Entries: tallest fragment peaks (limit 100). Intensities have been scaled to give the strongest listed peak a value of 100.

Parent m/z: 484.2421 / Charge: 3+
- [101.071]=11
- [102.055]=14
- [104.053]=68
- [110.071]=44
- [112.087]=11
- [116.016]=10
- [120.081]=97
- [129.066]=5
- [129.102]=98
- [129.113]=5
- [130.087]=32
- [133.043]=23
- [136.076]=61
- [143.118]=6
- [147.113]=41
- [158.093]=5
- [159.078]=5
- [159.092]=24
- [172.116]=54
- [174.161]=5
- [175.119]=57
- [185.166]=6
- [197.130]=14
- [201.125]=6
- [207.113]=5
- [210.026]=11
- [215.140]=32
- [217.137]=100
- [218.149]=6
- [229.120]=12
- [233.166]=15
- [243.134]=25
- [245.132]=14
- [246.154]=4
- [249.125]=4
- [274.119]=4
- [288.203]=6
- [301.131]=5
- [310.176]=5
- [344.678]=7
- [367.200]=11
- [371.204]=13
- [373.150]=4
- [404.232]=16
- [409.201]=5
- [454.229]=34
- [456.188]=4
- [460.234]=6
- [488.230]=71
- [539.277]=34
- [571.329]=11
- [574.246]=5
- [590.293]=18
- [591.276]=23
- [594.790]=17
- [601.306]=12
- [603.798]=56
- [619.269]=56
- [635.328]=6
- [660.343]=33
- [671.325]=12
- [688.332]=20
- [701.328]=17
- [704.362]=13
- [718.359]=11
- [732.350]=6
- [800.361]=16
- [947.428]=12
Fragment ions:
mz,ion
101.071,imm. Q
102.055,imm. E
104.053,imm. M
112.087,imm. R-NH3
120.081,imm. F
129.113,imm. R
158.093,y1-NH3
175.119,y1
217.137,a2
245.132,b2
344.678,y5^2
409.201,y6^2
539.277,y8^2
594.790,y9-H2O^2
603.798,y9^2
660.343,y10^2
671.325,y5-NH3
800.361,y6-NH3
947.428,y7-NH3
Peptide call: MLELFEQNRDR (0.99)
Mods: none
Theoretical neutral mass: 1449.7034 Da
Mass error: +0.7 ppm
Share of listed intensity explained: 38%
Bond coverage: 6 of 10
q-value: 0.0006
Neutral mass: 1449.704 Da
Order not shown by the fragments: L4-F5, Q7-D10

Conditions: Enzymatic digestion was performed using trypsin. The spectra were recorded on Q Exactive.